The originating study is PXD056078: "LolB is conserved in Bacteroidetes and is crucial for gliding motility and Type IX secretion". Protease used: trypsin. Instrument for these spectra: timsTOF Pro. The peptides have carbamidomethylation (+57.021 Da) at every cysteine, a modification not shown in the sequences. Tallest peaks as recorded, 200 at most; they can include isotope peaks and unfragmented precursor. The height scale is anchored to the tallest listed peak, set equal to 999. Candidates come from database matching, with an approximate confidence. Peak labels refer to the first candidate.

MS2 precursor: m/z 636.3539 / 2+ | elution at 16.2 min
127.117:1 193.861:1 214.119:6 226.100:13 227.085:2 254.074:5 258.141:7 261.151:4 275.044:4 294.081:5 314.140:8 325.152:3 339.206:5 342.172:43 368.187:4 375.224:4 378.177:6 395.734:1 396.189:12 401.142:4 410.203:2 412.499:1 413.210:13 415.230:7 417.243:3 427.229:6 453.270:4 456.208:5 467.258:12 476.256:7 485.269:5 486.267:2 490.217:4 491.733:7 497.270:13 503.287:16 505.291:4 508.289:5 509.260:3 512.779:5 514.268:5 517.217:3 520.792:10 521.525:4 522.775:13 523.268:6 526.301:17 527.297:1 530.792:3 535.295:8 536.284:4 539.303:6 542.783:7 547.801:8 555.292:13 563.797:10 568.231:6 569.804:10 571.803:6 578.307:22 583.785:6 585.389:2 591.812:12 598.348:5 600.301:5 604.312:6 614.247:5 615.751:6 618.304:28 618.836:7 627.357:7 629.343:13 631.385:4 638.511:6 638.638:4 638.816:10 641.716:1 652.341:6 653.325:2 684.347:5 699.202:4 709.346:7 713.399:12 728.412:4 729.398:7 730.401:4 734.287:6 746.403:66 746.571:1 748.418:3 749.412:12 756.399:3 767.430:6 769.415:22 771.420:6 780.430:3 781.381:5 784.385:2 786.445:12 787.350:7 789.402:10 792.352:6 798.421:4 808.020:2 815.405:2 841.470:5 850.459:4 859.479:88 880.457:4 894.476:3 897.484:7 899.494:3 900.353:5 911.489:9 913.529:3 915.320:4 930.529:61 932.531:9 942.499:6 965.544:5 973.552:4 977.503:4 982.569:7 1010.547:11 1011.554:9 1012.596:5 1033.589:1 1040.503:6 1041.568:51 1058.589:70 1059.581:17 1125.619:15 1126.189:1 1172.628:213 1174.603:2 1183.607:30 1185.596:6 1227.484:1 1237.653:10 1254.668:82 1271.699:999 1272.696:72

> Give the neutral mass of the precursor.
1270.693 Da; that is (m/z − 1.00728) times 2.

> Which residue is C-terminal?
The residue is lysine (K).

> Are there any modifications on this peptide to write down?
No.

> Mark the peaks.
[(375.22, "y3 +LDK"), (503.29, "y4 +Q"), (618.30, "y5 +D"), (746.40, "y6 +K"), (859.48, "y7 +I"), (930.53, "y8 +A"), (1058.59, "y9 +Q"), (1172.63, "y10 +N"), (214.12, "b2 +VN"), (342.17, "b3 +Q"), (413.21, "b4 +A"), (526.30, "b5 +I"), (769.42, "b7 +KD"), (897.48, "b8 +Q"), (1010.55, "b9 +L"), (485.27, "y4-H2O"), (600.30, "y5-H2O"), (841.47, "y7-H2O"), (1041.57, "y9-NH3"), (520.79, "y9-H2O^2"), (578.31, "y10-NH3^2"), (325.15, "b3-NH3"), (396.19, "b4-NH3"), (508.29, "b5-H2O"), (509.26, "b5-NH3"), (880.46, "b8-NH3"), (497.27, "b9-NH3^2"), (982.57, "a9"), (427.23, "internal-NQAI"), (1011.55, "b9 isotope")]

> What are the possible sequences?
1) VNQAIKDQLDK - 0.99

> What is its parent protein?
Aspartate aminotransferase family protein (BKM63_13920, A0A1J7BSN0), residues 56 to 66 (shared; other genes: 1).

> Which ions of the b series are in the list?
b2, b3, b4, b5, b7, b8 and b9.

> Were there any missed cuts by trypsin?
It contains 1, located after K6.

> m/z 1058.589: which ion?
The ion y9 accounts for m/z 1058.589: the last 9 residues (QAIKDQLDK), charge 1+.